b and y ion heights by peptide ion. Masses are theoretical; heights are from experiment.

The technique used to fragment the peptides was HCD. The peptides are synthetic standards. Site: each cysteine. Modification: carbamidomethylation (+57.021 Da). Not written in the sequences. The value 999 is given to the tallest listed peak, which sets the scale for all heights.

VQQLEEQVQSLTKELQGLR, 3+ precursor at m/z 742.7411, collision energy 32
m/z 228.134, intensità 999 "b2"
m/z 1000.045, intensità 684 "y17^2"
m/z 879.473, intensità 652 "y15^2"
m/z 936.015, intensità 521 "y16^2"
m/z 356.193, intensità 423 "b3"
m/z 814.952, intensità 413 "y14^2"
m/z 944.552, intensità 271 "y8"
m/z 750.431, intensità 261 "y13^2"
m/z 686.401, intensità 250 "y12^2"
m/z 1144.668, intensità 239 "y10"
m/z 715.410, intensità 228 "y6"
m/z 1272.727, intensità 185 "y11"
m/z 175.119, intensità 174 "y1"
m/z 586.367, intensità 152 "y5"
m/z 473.283, intensità 141 "y4"
m/z 636.867, intensità 141 "y11^2"
m/z 1057.636, intensità 130 "y9"
m/z 345.224, intensità 119 "y3"
m/z 572.838, intensità 109 "y10^2"
m/z 469.277, intensità 87 "b4"
m/z 843.505, intensità 87 "y7"
m/z 1371.795, intensità 76 "y12"
m/z 472.780, intensità 65 "y8^2"
m/z 727.362, intensità 65 "b6"
m/z 855.421, intensità 54 "b7"
m/z 288.203, intensità 22 "y2"
m/z 422.256, intensità 22 "y7^2"
m/z 529.322, intensità 22 "y9^2"

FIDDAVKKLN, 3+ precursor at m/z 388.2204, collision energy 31
m/z 451.751, intensità 999 "y8^2"
m/z 502.335, intensità 669 "y4"
m/z 394.237, intensità 559 "y7^2"
m/z 508.293, intensità 440 "y9^2"
m/z 374.240, intensità 400 "y3"
m/z 902.494, intensità 370 "y8"
m/z 336.724, intensità 340 "y6^2"
m/z 601.403, intensità 340 "y5"
m/z 133.061, intensità 290 "y1"
m/z 787.467, intensità 280 "y7"
m/z 672.440, intensità 220 "y6"
m/z 301.205, intensità 130 "y5^2"
m/z 261.160, intensità 80 "b2"

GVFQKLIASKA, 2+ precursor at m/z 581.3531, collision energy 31
m/z 503.308, intensità 999 "y9^2"
m/z 376.219, intensità 549 "y4"
m/z 730.482, intensità 500 "y7"
m/z 218.150, intensità 470 "y2"
m/z 786.487, intensità 400 "b7"
m/z 858.541, intensità 400 "y8"
m/z 857.524, intensità 380 "b8"
m/z 602.387, intensità 360 "y6"
m/z 944.556, intensità 360 "b9"
m/z 1005.609, intensità 360 "y9"
m/z 157.097, intensità 350 "b2"
m/z 305.182, intensità 350 "y3"
m/z 673.403, intensità 350 "b6"
m/z 489.303, intensità 300 "y5"
m/z 304.166, intensità 240 "b3"
m/z 429.774, intensità 130 "y8^2"
m/z 560.319, intensità 120 "b5"
m/z 432.224, intensità 110 "b4"

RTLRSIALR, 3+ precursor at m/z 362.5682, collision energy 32
m/z 175.119, intensità 999 "y1"
m/z 359.240, intensità 599 "y3"
m/z 465.298, intensità 480 "y8^2"
m/z 288.203, intensità 350 "y2"
m/z 399.751, intensità 310 "b7^2"
m/z 559.356, intensità 310 "y5"
m/z 456.293, intensità 230 "b8^2"
m/z 371.240, intensità 210 "b3"
m/z 414.774, intensità 180 "y7^2"
m/z 472.324, intensità 180 "y4"
m/z 264.174, intensità 160 "b4^2"
m/z 364.232, intensità 110 "b6^2"
m/z 258.156, intensità 90 "b2"
m/z 307.690, intensità 60 "b5^2"

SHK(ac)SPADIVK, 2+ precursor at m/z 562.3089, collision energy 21
m/z 899.520, intensità 999 "y8"
m/z 225.098, intensità 849 "b2"
m/z 729.414, intensità 589 "y7"
m/z 395.204, intensità 460 "b3"
m/z 642.382, intensità 230 "y6"
m/z 518.793, intensità 210 "y9^2"
m/z 878.437, intensità 200 "b8"
m/z 977.505, intensità 200 "b9"
m/z 765.353, intensità 190 "b7"
m/z 359.265, intensità 150 "y3"
m/z 482.236, intensità 150 "b4"
m/z 147.113, intensità 140 "y1"
m/z 246.181, intensità 90 "y2"
m/z 439.722, intensità 90 "b8^2"
m/z 450.263, intensità 20 "y8^2"
m/z 489.256, intensità 20 "b9^2"
m/z 474.292, intensità 10 "y4"

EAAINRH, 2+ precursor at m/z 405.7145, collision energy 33
m/z 156.077, intensità 999 "y1"
m/z 426.221, intensità 490 "y3"
m/z 610.342, intensità 380 "y5"
m/z 539.305, intensità 270 "y4"
m/z 305.675, intensità 140 "y5^2"
m/z 201.087, intensità 120 "b2"
m/z 270.156, intensità 90 "y4^2"
m/z 312.178, intensità 70 "y2"
m/z 272.124, intensità 60 "b3"
m/z 681.379, intensità 50 "y6"
m/z 655.352, intensità 30 "b6"

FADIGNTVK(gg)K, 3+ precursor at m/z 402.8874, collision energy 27
m/z 389.251, intensità 999 "y2"
m/z 760.431, intensità 999 "y6"
m/z 147.113, intensità 689 "y1"
m/z 219.113, intensità 669 "b2"
m/z 703.410, intensità 460 "y5"
m/z 488.319, intensità 450 "y3"
m/z 334.140, intensità 440 "b3"
m/z 589.367, intensità 340 "y4"